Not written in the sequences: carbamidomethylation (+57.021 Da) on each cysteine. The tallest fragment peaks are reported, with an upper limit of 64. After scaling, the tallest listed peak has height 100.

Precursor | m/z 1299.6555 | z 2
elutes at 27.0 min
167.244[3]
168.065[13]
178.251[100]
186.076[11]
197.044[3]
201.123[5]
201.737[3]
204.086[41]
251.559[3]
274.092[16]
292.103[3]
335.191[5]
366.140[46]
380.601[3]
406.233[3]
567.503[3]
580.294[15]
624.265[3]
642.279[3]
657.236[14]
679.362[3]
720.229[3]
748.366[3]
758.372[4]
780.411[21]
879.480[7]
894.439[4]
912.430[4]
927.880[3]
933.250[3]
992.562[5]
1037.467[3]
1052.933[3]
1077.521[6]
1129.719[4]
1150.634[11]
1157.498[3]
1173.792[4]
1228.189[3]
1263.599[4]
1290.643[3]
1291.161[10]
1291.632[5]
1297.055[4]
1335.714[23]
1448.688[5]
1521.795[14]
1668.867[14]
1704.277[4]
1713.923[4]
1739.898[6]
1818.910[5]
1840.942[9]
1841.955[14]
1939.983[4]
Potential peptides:
  RDTAMFFAHWGQGTLVTVSSASTK (confidence 0.90)
Calculated monoisotopic mass: 2597.2697 Da; Intensity explained: 23%; Cleavages seen: 10 of 23; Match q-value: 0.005; Protein: Immunoglobulin gamma-1 heavy chain (P0DOX5); Residues: 100-123; Taxon: Homo sapiens
Ion assignments: 1335.71 = y14, 780.41 = y8, 580.29 = y6, 1521.80 = y15, 1150.63 = y12, 879.48 = y9, 335.19 = y3, 992.56 = y10, 1818.91 = b16, 1263.60 = b10, 679.36 = y7, 1290.64 = precursor-18^2, 406.23 = y4

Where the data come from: Species: Homo sapiens. Proteins were digested with trypsin. Mass spectrometer: Orbitrap Fusion Lumos. Fragmentation method: HCD.